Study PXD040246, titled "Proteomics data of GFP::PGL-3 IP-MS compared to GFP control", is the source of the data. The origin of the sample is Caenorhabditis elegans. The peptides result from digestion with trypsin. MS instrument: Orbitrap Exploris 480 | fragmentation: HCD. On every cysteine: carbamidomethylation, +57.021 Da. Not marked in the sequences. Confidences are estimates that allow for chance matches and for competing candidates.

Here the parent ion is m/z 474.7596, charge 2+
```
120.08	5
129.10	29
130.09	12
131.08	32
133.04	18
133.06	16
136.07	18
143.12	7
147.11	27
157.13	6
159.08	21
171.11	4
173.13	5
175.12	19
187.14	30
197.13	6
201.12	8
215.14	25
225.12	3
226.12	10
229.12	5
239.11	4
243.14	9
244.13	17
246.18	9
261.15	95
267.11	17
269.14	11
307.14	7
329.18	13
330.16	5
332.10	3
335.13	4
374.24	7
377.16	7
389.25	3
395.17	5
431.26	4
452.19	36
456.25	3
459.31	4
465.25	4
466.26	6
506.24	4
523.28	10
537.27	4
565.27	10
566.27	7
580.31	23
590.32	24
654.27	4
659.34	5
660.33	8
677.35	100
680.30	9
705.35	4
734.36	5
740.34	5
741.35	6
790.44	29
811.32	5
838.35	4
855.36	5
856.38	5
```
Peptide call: SAISNSTLR
Confidence: 0.98
PTMs: none | Precursor error: +1.1 ppm | Bonds covered: 5 of 8 | Protein match: Tyramine beta-hydroxylase (tbh-1, Q9XTQ6) | Position in protein: 551-559 | Organism: Caenorhabditis elegans | Order not shown by the fragments: S1-A2, N5-S6, T7-L8
Peak identities: 677.35: y6 | 131.08: a2 | 790.44: y7 | 590.32: y5 | 159.08: b2 | 175.12: y1 | 660.33: y6-NH3 | 659.34: y6-H2O | 389.25: y3